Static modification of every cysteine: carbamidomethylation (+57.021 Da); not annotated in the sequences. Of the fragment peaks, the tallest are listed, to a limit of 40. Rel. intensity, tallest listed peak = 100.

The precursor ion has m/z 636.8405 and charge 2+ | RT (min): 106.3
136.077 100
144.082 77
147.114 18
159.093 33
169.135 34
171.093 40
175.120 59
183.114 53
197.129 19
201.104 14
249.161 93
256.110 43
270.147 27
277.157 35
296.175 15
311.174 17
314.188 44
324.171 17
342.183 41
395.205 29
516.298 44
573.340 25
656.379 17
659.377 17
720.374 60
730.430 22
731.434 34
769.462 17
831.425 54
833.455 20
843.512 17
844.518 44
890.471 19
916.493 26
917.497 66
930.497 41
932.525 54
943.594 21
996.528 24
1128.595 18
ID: YIYLM(ox)GLLDR
Estimated probability: 99%
Modified residues: oxidation on M5; Chemical formula: C59H93N13O16S; Precursor mass error: +6.3 ppm; Cleavages seen: 5 of 9; Protein match: Malic enzyme (100101182, A0A8R2GBT1); Position in protein: 146-155; Organism: Bombyx mori
Ions assigned:
136.08: imm. Y
175.12: y1
249.16: a2
277.16: b2
573.34: y5
656.38: y6-CH4SO
720.37: y6
769.46: y7-CH4SO
833.46: y7
932.53: y8-CH4SO
996.53: y8

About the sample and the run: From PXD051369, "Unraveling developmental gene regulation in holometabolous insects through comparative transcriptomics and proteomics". organism=Bombyx mori. Recorded for this sample: material: whole animal; time: egg, freshly laid (white); stage: egg. Enzyme used for proteolysis: trypsin. Instrument used: Orbitrap Exploris 480. Fragmentation used: HCD.